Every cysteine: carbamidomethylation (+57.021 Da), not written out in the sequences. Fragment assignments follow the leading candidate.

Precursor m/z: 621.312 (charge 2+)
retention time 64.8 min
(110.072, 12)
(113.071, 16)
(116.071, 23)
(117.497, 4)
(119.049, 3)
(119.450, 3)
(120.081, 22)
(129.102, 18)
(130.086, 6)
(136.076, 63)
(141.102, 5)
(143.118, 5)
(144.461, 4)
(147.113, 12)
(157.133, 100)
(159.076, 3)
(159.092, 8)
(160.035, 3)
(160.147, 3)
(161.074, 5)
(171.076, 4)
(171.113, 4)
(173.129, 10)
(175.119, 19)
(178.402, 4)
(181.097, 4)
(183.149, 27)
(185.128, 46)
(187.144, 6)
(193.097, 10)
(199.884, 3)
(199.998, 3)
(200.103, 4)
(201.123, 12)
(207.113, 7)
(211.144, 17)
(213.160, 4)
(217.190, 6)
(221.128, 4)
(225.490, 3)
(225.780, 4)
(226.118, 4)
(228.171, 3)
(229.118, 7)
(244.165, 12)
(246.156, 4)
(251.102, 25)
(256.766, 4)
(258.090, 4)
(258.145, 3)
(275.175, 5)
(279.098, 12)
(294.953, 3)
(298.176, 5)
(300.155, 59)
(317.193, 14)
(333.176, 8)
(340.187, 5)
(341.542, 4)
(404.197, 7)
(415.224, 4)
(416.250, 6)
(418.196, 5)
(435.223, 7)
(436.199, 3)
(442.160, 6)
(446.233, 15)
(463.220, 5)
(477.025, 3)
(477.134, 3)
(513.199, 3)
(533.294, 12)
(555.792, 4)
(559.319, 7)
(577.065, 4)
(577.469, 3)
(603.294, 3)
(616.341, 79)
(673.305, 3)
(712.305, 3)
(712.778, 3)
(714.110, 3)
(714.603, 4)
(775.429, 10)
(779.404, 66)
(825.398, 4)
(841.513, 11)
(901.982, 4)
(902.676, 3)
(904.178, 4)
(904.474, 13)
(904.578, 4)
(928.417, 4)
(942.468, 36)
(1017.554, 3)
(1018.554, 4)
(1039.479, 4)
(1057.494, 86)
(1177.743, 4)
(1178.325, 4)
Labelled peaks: [(175.119, "y_1"), (246.156, "y_2"), (317.193, "y_3"), (446.233, "y_4"), (559.319, "y_5"), (616.341, "y_6"), (779.404, "y_7"), (942.468, "y_8"), (1057.494, "y_9"), (185.128, "b_2"), (300.155, "b_3"), (463.220, "b_4"), (1039.479, "y_9-H2O"), (157.133, "a_2"), (435.223, "a_4"), (143.118, "internal GI-CO"), (171.113, "internal GI"), (201.123, "internal ID-CO"), (229.118, "internal ID"), (251.102, "internal DY-CO"), (279.098, "internal DY"), (442.160, "internal DYY"), (136.076, "immonium Y")]
Hits:
1) AIDYYGIEAAR 99%
Modified residues: none; Formula: C56H84N14O18; Calculated monoisotopic mass: 1240.6088 Da; Share of listed intensity explained: 59%; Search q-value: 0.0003; Protein: Probable phosphate transport protein mir1 (A0A0F7SRC9); Organism: Phaffia rhodozyma; Order not shown by the fragments: A1-I2

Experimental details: The specimen is from Phaffia rhodozyma. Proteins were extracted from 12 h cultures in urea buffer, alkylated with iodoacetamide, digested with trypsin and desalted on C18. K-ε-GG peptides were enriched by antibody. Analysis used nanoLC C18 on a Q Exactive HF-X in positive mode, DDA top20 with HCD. Conditions of this sample: strain: CBS 6938; material: cells; time: 12 h culture; extract: K-ε-GG ubiquitin remnant peptide enrichment. enzyme=trypsin. Which instrument and fragmentation? Q Exactive HF-X and HCD.